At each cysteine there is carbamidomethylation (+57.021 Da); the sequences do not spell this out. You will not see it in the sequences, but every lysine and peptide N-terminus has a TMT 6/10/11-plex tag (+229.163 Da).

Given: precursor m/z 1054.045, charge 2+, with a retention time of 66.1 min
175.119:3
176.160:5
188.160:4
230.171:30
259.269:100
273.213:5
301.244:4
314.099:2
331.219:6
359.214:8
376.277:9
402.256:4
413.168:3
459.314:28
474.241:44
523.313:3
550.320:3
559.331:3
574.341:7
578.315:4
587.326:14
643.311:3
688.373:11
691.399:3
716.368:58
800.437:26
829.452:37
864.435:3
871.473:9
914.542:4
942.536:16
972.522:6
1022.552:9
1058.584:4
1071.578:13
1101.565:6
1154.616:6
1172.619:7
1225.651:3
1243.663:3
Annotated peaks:
376.277: y1 +K
523.313: y2 +M[Oxidation]
864.435: y5 +PED
359.214: b1 +E
474.241: b2 +D
587.326: b3 +L
716.368: b4 +E
829.452: b5 +L
942.536: b6 +I
1071.578: b7 +E
1172.619: b8 +T
1243.663: b9 +A
459.314: y2-CH4SO
574.341: y3-CH4SO
800.437: y5-CH4SO
871.473: y6-CH4SO
972.522: y7-CH4SO
1101.565: y8-CH4SO
1154.616: b8-H2O
1225.651: b9-H2O
331.219: a1
559.331: a3
688.373: a4
914.542: a6
413.168: internal-APED
230.171: whole tag
Putative IDs:
* EDLELIETAPEDM[Oxidation]K	almost certain, 99%
Molecular formula: C85[13C]8H153N17[15N]2O33S | Monoisotopic mass: 2106.0808 Da | Cleavages seen: 11 of 13 | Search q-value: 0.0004 | Organism: Bacillus subtilis | Precursor neutral mass: 2106.075 Da

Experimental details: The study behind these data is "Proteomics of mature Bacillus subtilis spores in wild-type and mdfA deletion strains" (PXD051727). The sample material stems from Bacillus subtilis PY79. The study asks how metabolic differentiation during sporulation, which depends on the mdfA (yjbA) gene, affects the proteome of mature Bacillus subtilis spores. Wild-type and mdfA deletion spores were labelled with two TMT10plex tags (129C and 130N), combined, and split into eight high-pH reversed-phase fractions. Recorded for this sample: strain: PY79; material: mature spores; extract: high pH reversed-phase peptide fraction; fraction: 1. Enzyme: trypsin. Tandem mass spectra were obtained on Orbitrap Fusion.